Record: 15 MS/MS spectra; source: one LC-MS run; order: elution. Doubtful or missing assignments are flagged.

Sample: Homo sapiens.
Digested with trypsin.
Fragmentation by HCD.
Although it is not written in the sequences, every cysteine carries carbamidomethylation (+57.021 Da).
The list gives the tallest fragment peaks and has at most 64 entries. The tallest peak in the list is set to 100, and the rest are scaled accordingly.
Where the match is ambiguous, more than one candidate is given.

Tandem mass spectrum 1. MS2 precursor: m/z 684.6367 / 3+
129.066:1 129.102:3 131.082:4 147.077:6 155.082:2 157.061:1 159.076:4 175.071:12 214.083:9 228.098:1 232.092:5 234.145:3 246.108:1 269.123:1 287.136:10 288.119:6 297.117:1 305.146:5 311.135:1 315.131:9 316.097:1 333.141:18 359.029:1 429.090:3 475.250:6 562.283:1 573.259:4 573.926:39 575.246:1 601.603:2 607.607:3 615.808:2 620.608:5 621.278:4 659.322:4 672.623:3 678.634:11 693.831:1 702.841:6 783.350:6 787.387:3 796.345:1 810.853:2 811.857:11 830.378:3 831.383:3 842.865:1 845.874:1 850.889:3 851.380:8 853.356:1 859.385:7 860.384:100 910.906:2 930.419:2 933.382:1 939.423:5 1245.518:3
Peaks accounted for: 234.15 (y2+), 475.25 (y5+), 562.28 (y6+), 783.35 (y15++), 811.86 (y16++), 860.38 (y17++), 910.91 (y18++), 607.61 (y18+++), 939.42 (y19++), 175.07 (b2+), 232.09 (b3+), 333.14 (b4+), 129.10 (y1-H2O+), 851.38 (y17-H2O++), 930.42 (y19-H2O++), 157.06 (b2-H2O+), 214.08 (b3-H2O+), 315.13 (b4-H2O+), 147.08 (a2+), 305.15 (a4+), 678.63 (p-H2O+++), 131.08 (internal GT-CO), 155.08 (internal PG), 159.08 (internal GT), 228.10 (internal SGT-H2O), 246.11 (internal SGT), 288.12 (internal GTE)
Interpretation: SSGTPGCSSGTERPQ[+0.9840]SPGSSK
Estimated probability: 0.90
Alternative assignments: n/a
Formula: C79H130N26O36S
Theoretical neutral mass: 2050.8862 Da
Bonds covered: 8 of 20
Species: Homo sapiens

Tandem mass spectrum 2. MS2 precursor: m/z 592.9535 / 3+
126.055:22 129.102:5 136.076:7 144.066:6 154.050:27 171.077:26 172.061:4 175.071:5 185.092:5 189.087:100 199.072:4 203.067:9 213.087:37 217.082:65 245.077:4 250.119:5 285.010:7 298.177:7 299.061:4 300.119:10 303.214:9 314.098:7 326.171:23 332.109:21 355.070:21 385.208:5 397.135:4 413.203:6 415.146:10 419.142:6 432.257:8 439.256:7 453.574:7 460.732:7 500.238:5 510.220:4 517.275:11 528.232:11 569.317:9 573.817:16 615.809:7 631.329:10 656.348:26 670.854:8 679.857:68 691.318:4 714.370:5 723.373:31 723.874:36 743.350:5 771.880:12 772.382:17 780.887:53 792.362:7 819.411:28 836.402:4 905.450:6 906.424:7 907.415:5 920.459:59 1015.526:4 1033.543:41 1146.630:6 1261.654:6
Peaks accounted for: 303.21 (y2+), 432.26 (y3+), 569.32 (y4+), 656.35 (y5+), 819.41 (y6+), 920.46 (y7+), 460.73 (y7++), 1033.54 (y8+), 517.28 (y8++), 1146.63 (y9+), 573.82 (y9++), 1261.65 (y10+), 631.33 (y10++), 679.86 (y11++), 723.37 (y12++), 780.89 (y13++), 217.08 (b2+), 332.11 (b3+), 419.14 (b4+), 129.10 (y1-H2O+), 1015.53 (y8-H2O+), 670.85 (y11-H2O++), 714.37 (y12-H2O++), 771.88 (y13-H2O++), 836.40 (y14-H2O++), 199.07 (b2-H2O+), 314.10 (b3-H2O+), 189.09 (a2+), 175.07 (internal DS-CO), 185.09 (internal SP), 203.07 (internal DS), 213.09 (internal PD), 245.08 (internal ED), 300.12 (internal DSP), 326.17 (internal PDI), 413.20 (internal SPDI), 415.15 (internal DSPD), 439.26 (internal PDIL), 136.08 (imm Y), 723.87 (y12++ iso1), 772.38 (y13-H2O++ iso1)
Interpretation: SEDSPDILTYSHERK
Estimated probability: 0.99
Alternative assignments: n/a
Formula: C75H117N21O29
Theoretical neutral mass: 1775.8326 Da
Bonds covered: 12 of 14
Species: Homo sapiens

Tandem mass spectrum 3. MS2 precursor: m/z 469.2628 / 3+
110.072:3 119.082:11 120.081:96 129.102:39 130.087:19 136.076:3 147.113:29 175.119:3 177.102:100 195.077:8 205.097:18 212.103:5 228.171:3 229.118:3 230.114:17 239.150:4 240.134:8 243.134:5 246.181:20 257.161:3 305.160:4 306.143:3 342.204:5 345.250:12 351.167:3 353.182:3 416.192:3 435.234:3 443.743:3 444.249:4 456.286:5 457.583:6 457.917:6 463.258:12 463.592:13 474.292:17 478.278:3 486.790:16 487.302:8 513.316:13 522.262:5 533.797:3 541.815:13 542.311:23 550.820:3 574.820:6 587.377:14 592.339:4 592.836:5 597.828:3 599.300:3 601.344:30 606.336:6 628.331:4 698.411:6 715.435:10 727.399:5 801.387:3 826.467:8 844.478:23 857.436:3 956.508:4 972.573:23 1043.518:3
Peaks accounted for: 147.11 (y1+), 246.18 (y2+), 345.25 (y3+), 474.29 (y4+), 587.38 (y5+), 715.44 (y6+), 844.48 (y7+), 972.57 (y8+), 486.79 (y8++), 550.82 (y9++), 601.34 (y10++), 205.10 (b2+), 306.14 (b3+), 129.10 (y1-H2O+), 130.09 (y1-NH3+), 228.17 (y2-H2O+), 456.29 (y4-H2O+), 698.41 (y6-NH3+), 826.47 (y7-H2O+), 478.28 (y8-NH3++), 541.82 (y9-H2O++), 542.31 (y9-NH3++), 592.34 (y10-H2O++), 592.84 (y10-NH3++), 416.19 (b4-H2O+), 801.39 (b7-H2O+), 1043.52 (b9-H2O+), 522.26 (b9-H2O++), 177.10 (a2+), 463.26 (p-H2O+++), 212.10 (internal TQ-H2O), 229.12 (internal EV), 230.11 (internal TQ), 243.13 (internal LE), 257.16 (internal QK), 342.20 (internal LEV), 120.08 (imm F), 463.59 (p-H2O+++ iso1)
Interpretation: GFTQKEQLEVVK
Estimated probability: 0.99
Alternative assignments: n/a
Formula: C63H104N16O20
Theoretical neutral mass: 1404.7613 Da
Bonds covered: 10 of 11
Species: Homo sapiens

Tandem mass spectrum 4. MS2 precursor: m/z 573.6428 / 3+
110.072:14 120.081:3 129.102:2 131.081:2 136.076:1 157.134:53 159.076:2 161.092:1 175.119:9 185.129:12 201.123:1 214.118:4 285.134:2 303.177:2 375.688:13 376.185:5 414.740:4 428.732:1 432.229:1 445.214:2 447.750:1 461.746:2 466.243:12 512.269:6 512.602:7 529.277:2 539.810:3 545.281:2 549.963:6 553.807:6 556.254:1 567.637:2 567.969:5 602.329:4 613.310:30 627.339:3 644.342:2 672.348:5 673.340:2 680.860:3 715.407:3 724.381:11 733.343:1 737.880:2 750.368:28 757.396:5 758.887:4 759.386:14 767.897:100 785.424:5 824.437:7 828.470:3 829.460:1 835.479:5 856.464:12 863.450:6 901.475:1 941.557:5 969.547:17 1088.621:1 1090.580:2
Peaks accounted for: 175.12 (y1+), 303.18 (y2+), 466.24 (y3+), 613.31 (y4+), 750.37 (y5+), 375.69 (y5++), 863.45 (y6+), 432.23 (y6++), 1090.58 (y8+), 680.86 (y10++), 724.38 (y11++), 767.90 (y12++), 512.27 (y12+++), 824.44 (y13++), 549.96 (y13+++), 185.13 (b2+), 757.40 (b7+), 856.46 (b8+), 428.73 (b8++), 969.55 (b9+), 553.81 (b10++), 627.34 (b11++), 733.34 (y5-NH3+), 672.35 (y10-NH3++), 758.89 (y12-H2O++), 759.39 (y12-NH3++), 157.13 (a2+), 828.47 (a8+), 941.56 (a9+), 567.64 (p-H2O+++), 567.97 (p-NH3+++), 201.12 (internal IS), 285.13 (internal HF), 445.21 (internal SSNR), 110.07 (imm H), 120.08 (imm F), 136.08 (imm Y), 512.60 (y12+++ iso1)
Interpretation: AISSNRQVLHFYQR
Estimated probability: 0.99
Alternative assignments: n/a
Formula: C76H119N25O21
Theoretical neutral mass: 1717.9012 Da
Bonds covered: 12 of 13
Species: Homo sapiens

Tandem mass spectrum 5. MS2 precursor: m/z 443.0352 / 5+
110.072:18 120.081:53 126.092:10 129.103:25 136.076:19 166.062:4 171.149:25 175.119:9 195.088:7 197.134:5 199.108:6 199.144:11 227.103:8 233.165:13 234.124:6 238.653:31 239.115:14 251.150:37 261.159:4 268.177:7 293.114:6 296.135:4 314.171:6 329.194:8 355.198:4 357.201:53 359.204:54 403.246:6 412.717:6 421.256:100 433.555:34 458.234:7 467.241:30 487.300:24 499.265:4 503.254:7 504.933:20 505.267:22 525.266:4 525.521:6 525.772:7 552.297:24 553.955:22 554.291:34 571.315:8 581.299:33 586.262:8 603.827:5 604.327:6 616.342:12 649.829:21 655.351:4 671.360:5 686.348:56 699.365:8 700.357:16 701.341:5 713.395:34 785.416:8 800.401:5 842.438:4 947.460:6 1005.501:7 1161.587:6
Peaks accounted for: 175.12 (y1+), 359.20 (y3+), 487.30 (y4+), 616.34 (y5+), 713.40 (y6+), 357.20 (y6++), 842.44 (y7+), 1005.50 (y8+), 503.25 (y8++), 1161.59 (y10+), 581.30 (y10++), 649.83 (y11++), 433.56 (y11+++), 700.36 (y12++), 467.24 (y12+++), 504.93 (y13+++), 553.96 (y14+++), 421.26 (b3+), 552.30 (b4+), 699.37 (b5+), 554.29 (b9++), 603.83 (b10++), 412.72 (y7-H2O++), 403.25 (b3-H2O+), 195.09 (internal HG), 199.11 (internal EP-CO), 227.10 (internal EP), 233.17 (internal FI-CO), 239.12 (internal TH), 261.16 (internal FI), 293.11 (internal YE), 296.14 (internal THG), 355.20 (internal PEK), 499.27 (internal FITH), 110.07 (imm H), 120.08 (imm F), 136.08 (imm Y), 505.27 (y13+++ iso1), 604.33 (b10++ iso1)
Interpretation: [+42.0106]-LHKMFITHGVYEPEKPSR
Estimated probability: 0.75
Alternative assignments: LHK[+42.0106]MFITHGVYEPEKPSR 0.20
The doubt is over which residue is modified.
Species: Homo sapiens

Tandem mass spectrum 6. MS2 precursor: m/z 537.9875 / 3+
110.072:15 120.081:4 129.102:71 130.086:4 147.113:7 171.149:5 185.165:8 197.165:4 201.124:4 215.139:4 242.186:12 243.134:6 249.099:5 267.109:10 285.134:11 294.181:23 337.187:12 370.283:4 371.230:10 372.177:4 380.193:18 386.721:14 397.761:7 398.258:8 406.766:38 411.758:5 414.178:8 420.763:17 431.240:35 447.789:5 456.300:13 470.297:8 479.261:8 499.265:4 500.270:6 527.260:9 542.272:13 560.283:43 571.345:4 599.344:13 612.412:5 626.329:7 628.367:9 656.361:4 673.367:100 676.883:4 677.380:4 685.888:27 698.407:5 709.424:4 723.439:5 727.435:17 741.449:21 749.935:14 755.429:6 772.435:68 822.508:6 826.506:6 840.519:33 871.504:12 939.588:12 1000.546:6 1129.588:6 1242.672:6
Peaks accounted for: 147.11 (y1+), 294.18 (y2+), 431.24 (y3+), 560.28 (y4+), 673.37 (y5+), 337.19 (y5++), 772.44 (y6+), 386.72 (y6++), 871.50 (y7+), 1000.55 (y8+), 1129.59 (y9+), 1242.67 (y10+), 685.89 (y11++), 749.94 (y12++), 242.19 (b2+), 370.28 (b3+), 612.41 (b5+), 741.45 (b6+), 371.23 (b6++), 840.52 (b7+), 420.76 (b7++), 939.59 (b8+), 470.30 (b8++), 129.10 (y1-H2O+), 130.09 (y1-NH3+), 542.27 (y4-H2O+), 676.88 (y11-H2O++), 677.38 (y11-NH3++), 723.44 (b6-H2O+), 822.51 (b7-H2O+), 411.76 (b7-H2O++), 215.14 (internal LE-CO), 243.13 (internal LE), 249.10 (internal EH-H2O), 267.11 (internal EH), 285.13 (internal HF), 372.18 (internal LEE), 380.19 (internal IEH), 414.18 (internal EHF), 479.26 (internal VIEH), 500.27 (internal KLEE), 527.26 (internal IEHF), 110.07 (imm H), 120.08 (imm F)
Interpretation: LKKLEEVVIEHFK
Estimated probability: 0.99
Alternative assignments: n/a
Formula: C76H126N18O20
Theoretical neutral mass: 1610.9396 Da
Bonds covered: 12 of 12
Species: Homo sapiens

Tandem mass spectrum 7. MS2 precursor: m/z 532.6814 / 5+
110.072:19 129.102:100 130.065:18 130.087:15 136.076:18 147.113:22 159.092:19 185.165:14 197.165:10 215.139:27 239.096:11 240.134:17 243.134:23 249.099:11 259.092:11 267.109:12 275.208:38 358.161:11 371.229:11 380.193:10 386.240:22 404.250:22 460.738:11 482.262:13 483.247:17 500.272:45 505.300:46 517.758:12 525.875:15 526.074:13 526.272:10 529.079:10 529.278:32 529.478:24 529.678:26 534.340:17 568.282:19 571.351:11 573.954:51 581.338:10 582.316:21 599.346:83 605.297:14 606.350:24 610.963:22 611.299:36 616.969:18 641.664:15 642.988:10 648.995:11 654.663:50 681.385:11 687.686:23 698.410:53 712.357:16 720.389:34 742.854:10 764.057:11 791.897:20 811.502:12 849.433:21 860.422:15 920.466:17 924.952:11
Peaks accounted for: 147.11 (y1+), 275.21 (y2+), 404.25 (y3+), 505.30 (y4+), 606.35 (y5+), 720.39 (y6+), 849.43 (y7+), 920.47 (y8+), 460.74 (y8++), 517.76 (y9++), 791.90 (y13++), 860.42 (y14++), 573.95 (y14+++), 924.95 (y15++), 616.97 (y15+++), 654.66 (y16+++), 687.69 (y17+++), 371.23 (b3+), 500.27 (b4+), 599.35 (b5+), 698.41 (b6+), 129.10 (y1-H2O+), 130.09 (y1-NH3+), 386.24 (y3-H2O+), 482.26 (b4-H2O+), 483.25 (b4-NH3+), 582.32 (b5-NH3+), 681.39 (b6-NH3+), 529.08 (p-H2O^5), 529.28 (p-NH3^5), 215.14 (internal LE-CO), 243.13 (internal LE), 249.10 (internal EH-H2O), 259.09 (internal EE), 267.11 (internal EH), 358.16 (internal EEV), 380.19 (internal IEH), 110.07 (imm H), 159.09 (imm W), 529.48 (p-NH3^5 iso1), 529.68 (p-NH3^5 iso2)
Interpretation: KLEEVVIEHFKSWNAENTTEKK
Estimated probability: 0.99
Alternative assignments: n/a
Formula: C119H187N31O38
Theoretical neutral mass: 2658.3653 Da
Bonds covered: 16 of 21
Species: Homo sapiens

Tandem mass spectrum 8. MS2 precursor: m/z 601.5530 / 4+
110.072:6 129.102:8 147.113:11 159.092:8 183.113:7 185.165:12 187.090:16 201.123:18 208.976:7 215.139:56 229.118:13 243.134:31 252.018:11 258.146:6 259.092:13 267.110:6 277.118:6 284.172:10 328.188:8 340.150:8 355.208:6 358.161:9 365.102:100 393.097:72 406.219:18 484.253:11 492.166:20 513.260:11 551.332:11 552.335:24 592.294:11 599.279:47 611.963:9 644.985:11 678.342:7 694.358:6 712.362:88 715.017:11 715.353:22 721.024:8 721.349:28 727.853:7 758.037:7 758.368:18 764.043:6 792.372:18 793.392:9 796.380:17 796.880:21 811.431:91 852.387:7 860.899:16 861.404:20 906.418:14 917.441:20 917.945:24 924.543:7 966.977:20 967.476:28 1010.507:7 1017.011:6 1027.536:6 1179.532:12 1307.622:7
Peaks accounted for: 147.11 (y1+), 592.29 (y5+), 792.37 (y7+), 906.42 (y8+), 1179.53 (y10+), 1307.62 (y11+), 727.85 (y12++), 796.38 (y13++), 860.90 (y14++), 917.44 (y15++), 611.96 (y15+++), 966.98 (y16++), 644.99 (y16+++), 721.02 (y18+++), 764.04 (y19+++), 243.13 (b2+), 129.10 (y1-H2O+), 258.15 (y2-H2O+), 852.39 (y14-NH3++), 215.14 (a2+), 328.19 (internal EVV), 340.15 (internal EEV-H2O), 358.16 (internal EEV), 110.07 (imm H), 159.09 (imm W), 796.88 (y13++ iso1), 861.40 (y14++ iso1), 917.95 (y15++ iso1), 967.48 (y16++ iso1)
Interpretation: LEEVVIEHFKSWNAENTTEK
Estimated probability: 0.99
Alternative assignments: n/a
Formula: C107H163N27O36
Theoretical neutral mass: 2402.1754 Da
Bonds covered: 13 of 19
Species: Homo sapiens

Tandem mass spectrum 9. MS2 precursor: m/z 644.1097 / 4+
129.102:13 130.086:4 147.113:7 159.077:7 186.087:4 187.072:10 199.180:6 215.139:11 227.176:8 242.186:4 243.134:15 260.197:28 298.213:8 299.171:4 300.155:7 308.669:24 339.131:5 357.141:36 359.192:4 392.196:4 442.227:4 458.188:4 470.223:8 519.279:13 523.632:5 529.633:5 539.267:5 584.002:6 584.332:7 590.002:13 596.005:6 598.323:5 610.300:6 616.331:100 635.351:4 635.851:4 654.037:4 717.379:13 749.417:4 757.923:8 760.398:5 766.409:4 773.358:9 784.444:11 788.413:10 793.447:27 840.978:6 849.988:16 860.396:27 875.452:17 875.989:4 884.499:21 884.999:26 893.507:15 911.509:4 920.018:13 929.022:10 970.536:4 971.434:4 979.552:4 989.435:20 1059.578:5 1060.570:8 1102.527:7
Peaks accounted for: 147.11 (y1+), 260.20 (y2+), 519.28 (y5+), 616.33 (y6+), 308.67 (y6++), 717.38 (y7+), 359.19 (y7++), 788.41 (y8+), 875.45 (y9+), 1059.58 (y11+), 243.13 (b2+), 757.92 (b12++), 793.45 (b13++), 849.99 (b14++), 893.51 (b15++), 596.01 (b15+++), 929.02 (b16++), 979.55 (b17++), 129.10 (y1-H2O+), 130.09 (y1-NH3+), 242.19 (y2-H2O+), 598.32 (y6-H2O+), 300.16 (y6-NH3++), 911.51 (y17-H2O++), 749.42 (b12-NH3++), 784.44 (b13-H2O++), 840.98 (b14-H2O++), 884.50 (b15-H2O++), 885.00 (b15-NH3++), 920.02 (b16-H2O++), 215.14 (a2+), 159.08 (internal SA), 199.18 (internal IL-CO), 227.18 (internal IL), 298.21 (internal ILA), 357.14 (internal PGSD), 470.22 (internal PGSDI)
Interpretation: ELVKYTNHFRILALSATPGSDIK
Estimated probability: 0.90
Alternative assignments: n/a
Formula: C117H189N31O34
Theoretical neutral mass: 2572.4013 Da
Bonds covered: 10 of 22
Species: Homo sapiens

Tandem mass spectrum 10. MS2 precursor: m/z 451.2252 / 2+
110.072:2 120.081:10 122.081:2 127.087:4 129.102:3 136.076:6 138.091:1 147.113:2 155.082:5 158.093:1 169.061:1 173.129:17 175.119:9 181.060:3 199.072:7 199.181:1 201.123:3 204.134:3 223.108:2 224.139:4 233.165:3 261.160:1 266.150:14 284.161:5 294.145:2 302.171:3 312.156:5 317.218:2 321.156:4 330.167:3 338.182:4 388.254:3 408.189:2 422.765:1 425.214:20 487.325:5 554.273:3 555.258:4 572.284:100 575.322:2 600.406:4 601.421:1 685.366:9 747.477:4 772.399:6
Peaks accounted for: 175.12 (y1+), 338.18 (y2+), 425.21 (y3+), 572.28 (y4+), 685.37 (y5+), 772.40 (y6+), 330.17 (b3+), 158.09 (y1-NH3+), 321.16 (y2-NH3+), 408.19 (y3-NH3+), 554.27 (y4-H2O+), 555.26 (y4-NH3+), 199.07 (b2-H2O+), 312.16 (b3-H2O+), 302.17 (a3+), 173.13 (internal SI-CO), 201.12 (internal SI), 233.17 (internal IF-CO), 261.16 (internal IF), 120.08 (imm F), 136.08 (imm Y)
Interpretation: [+42.0106]-SSIFSYR
Estimated probability: 0.99
Alternative assignments: n/a
Formula: C41H60N10O13
Theoretical neutral mass: 900.4341 Da
Bonds covered: 6 of 6
Species: Homo sapiens

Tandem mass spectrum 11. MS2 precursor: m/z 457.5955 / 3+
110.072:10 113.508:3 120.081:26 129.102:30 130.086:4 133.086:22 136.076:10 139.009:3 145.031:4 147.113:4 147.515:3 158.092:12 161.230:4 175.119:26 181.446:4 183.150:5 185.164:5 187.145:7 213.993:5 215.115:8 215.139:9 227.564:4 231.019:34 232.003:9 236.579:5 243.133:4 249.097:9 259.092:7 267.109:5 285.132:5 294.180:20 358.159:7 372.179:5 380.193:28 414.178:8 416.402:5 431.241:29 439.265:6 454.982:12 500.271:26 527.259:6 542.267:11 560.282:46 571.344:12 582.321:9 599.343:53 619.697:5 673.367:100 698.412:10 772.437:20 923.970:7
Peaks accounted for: 147.11 (y1+), 294.18 (y2+), 431.24 (y3+), 560.28 (y4+), 673.37 (y5+), 772.44 (y6+), 500.27 (b4+), 599.34 (b5+), 698.41 (b6+), 129.10 (y1-H2O+), 130.09 (y1-NH3+), 542.27 (y4-H2O+), 582.32 (b5-NH3+), 571.34 (a5+), 215.14 (internal LE-CO), 243.13 (internal LE), 249.10 (internal EH-H2O), 259.09 (internal EE), 267.11 (internal EH), 285.13 (internal HF), 358.16 (internal EEV), 372.18 (internal LEE), 380.19 (internal IEH), 414.18 (internal EHF), 527.26 (internal IEHF), 110.07 (imm H), 120.08 (imm F)
Interpretation: KLEEVVIEHFK
Estimated probability: 0.99
Alternative assignments: n/a
Formula: C64H103N15O18
Theoretical neutral mass: 1369.7606 Da
Bonds covered: 7 of 10
Species: Homo sapiens

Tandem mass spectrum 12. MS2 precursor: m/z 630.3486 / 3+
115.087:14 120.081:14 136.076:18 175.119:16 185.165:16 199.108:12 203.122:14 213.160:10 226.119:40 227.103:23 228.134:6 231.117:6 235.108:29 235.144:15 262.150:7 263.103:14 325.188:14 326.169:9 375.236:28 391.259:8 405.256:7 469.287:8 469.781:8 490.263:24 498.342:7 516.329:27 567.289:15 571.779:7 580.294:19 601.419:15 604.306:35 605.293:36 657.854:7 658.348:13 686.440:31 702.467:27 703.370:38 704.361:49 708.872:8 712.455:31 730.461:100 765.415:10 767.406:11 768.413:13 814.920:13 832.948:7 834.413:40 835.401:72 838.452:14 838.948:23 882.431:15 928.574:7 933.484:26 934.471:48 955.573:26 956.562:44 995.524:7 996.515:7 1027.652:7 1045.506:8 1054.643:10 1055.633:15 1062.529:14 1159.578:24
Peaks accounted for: 175.12 (y1+), 262.15 (y2+), 375.24 (y3+), 490.26 (y4+), 605.29 (y5+), 704.36 (y6+), 835.40 (y7+), 934.47 (y8+), 1062.53 (y9+), 1159.58 (y10+), 580.29 (y10++), 516.33 (b4+), 730.46 (b6+), 955.57 (b8+), 1054.64 (b9+), 1045.51 (y9-NH3+), 571.78 (y10-NH3++), 120.08 (b2-NH3++), 712.46 (b6-H2O+), 405.26 (b7-H2O++), 469.29 (b8-H2O++), 469.78 (b8-NH3++), 702.47 (a6+), 185.17 (internal VL-CO), 199.11 (internal TP), 203.12 (internal VM-CO), 213.16 (internal VL), 226.12 (internal PQ), 228.13 (internal QV), 231.12 (internal VM), 325.19 (internal PQV)
Interpretation: RVLFLTPQVMVN[+0.9840]DLSR
Estimated probability: 0.70
Alternative assignments: RVLFLTPQ[+0.9840]VMVNDLSR 0.30
The doubt is over which residue is modified.
Species: Homo sapiens

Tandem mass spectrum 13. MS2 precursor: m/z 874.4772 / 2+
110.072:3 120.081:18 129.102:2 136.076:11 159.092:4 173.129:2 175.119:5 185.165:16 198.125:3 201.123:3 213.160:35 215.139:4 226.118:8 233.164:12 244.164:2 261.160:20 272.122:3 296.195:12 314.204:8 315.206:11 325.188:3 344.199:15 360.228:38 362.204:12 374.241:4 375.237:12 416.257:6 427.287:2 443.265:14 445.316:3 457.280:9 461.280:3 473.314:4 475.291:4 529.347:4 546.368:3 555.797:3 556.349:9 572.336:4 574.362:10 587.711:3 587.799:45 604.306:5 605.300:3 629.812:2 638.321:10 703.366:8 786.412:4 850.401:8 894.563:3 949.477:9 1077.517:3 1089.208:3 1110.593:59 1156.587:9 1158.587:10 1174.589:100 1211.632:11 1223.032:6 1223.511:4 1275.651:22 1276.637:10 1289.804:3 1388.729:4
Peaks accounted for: 175.12 (y1+), 375.24 (y3+), 604.31 (y5+), 703.37 (y6+), 850.40 (y7+), 949.48 (y8+), 1174.59 (y10+), 587.80 (y10++), 1275.65 (y11+), 638.32 (y11++), 1388.73 (y12+), 213.16 (b2+), 360.23 (b3+), 473.31 (b4+), 574.36 (b5+), 786.41 (y7-CH4SO+), 1110.59 (y10-CH4SO+), 1156.59 (y10-H2O+), 555.80 (y10-CH4SO++), 1211.63 (y11-CH4SO+), 629.81 (y11-NH3++), 556.35 (b5-H2O+), 185.17 (a2+), 445.32 (a4+), 546.37 (a5+), 173.13 (internal LS-CO), 198.13 (internal PQ-CO), 201.12 (internal LS), 215.14 (internal LT), 226.12 (internal PQ), 233.16 (internal LF-CO), 261.16 (internal LF), 325.19 (internal PQV), 344.20 (internal FLT-H2O), 362.20 (internal FLT), 475.29 (internal LFLT), 120.08 (imm F)
Interpretation: VLFLTPQVM[+15.9949]VNDLSR
Estimated probability: 0.99
Alternative assignments: n/a
Formula: C78H130N20O23S
Theoretical neutral mass: 1746.9338 Da
Bonds covered: 10 of 14
Species: Homo sapiens

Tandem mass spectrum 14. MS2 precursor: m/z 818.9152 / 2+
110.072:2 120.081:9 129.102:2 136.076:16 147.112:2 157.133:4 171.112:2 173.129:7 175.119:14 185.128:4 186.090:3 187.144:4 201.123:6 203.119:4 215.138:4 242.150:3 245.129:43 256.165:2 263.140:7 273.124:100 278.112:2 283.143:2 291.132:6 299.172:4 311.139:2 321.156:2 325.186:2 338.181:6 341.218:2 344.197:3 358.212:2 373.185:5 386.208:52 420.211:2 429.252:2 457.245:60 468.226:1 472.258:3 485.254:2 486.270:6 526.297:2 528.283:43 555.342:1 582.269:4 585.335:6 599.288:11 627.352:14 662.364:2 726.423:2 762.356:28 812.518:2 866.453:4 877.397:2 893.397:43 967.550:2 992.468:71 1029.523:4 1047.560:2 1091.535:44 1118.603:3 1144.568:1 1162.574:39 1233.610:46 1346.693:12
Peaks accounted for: 175.12 (y1+), 338.18 (y2+), 485.25 (y3+), 599.29 (y4+), 762.36 (y5+), 893.40 (y6+), 992.47 (y7+), 1091.54 (y8+), 1162.57 (y9+), 1233.61 (y10+), 1346.69 (y11+), 291.13 (b2+), 321.16 (y2-NH3+), 468.23 (y3-NH3+), 582.27 (y4-NH3+), 273.12 (b2-H2O+), 386.21 (b3-H2O+), 457.25 (b4-H2O+), 528.28 (b5-H2O+), 627.35 (b6-H2O+), 726.42 (b7-H2O+), 263.14 (a2+), 157.13 (internal IA-CO), 171.11 (internal AV), 185.13 (internal IA), 242.15 (internal AAV), 256.17 (internal IAA), 278.11 (internal YN), 283.14 (internal FY-CO), 311.14 (internal FY), 341.22 (internal AAVV), 120.08 (imm F), 136.08 (imm Y)
Interpretation: [+42.0106]-TFIAAVVMYNFYR
Estimated probability: 0.99
Alternative assignments: n/a
Formula: C79H113N17O19S
Theoretical neutral mass: 1635.8119 Da
Bonds covered: 11 of 12
Species: Homo sapiens

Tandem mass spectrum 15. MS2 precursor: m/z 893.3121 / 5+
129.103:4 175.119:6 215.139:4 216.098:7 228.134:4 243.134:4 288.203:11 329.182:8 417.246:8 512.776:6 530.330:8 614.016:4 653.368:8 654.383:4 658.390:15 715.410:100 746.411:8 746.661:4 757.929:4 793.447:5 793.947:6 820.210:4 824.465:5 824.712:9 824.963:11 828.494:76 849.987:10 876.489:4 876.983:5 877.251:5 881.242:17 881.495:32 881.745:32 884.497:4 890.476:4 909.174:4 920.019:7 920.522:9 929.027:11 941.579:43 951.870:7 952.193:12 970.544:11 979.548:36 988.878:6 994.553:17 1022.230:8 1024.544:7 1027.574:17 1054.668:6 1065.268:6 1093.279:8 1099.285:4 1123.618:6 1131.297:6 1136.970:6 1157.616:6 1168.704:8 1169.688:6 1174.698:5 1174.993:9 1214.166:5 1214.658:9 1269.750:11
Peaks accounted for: 175.12 (y1+), 288.20 (y2+), 417.25 (y3+), 530.33 (y4+), 658.39 (y5+), 715.41 (y6+), 828.49 (y7+), 941.58 (y8+), 1054.67 (y9+), 1168.70 (y10+), 1269.75 (y11+), 243.13 (b2+), 757.93 (b12++), 793.45 (b13++), 849.99 (b14++), 929.03 (b16++), 979.55 (b17++), 653.37 (b17+++), 1157.62 (b21++), 1214.17 (b22++), 909.17 (b25+++), 994.55 (b27+++), 1027.57 (b28+++), 1065.27 (b29+++), 1136.97 (b31+++), 884.50 (b15-H2O++), 920.02 (b16-H2O++), 970.54 (b17-H2O++), 215.14 (a2+), 216.10 (internal TN), 228.13 (internal VQ), 329.18 (internal ITN), 793.95 (b13++ iso1), 920.52 (b16-H2O++ iso1), 1214.66 (b22++ iso1)
Interpretation: ELVKYTNHFRILALSATPGSDIKAVQQVITNLLIGQIELR
Estimated probability: 0.99
Alternative assignments: n/a
Formula: C202H337N55O58
Theoretical neutral mass: 4461.5112 Da
Bonds covered: 22 of 39
Species: Homo sapiens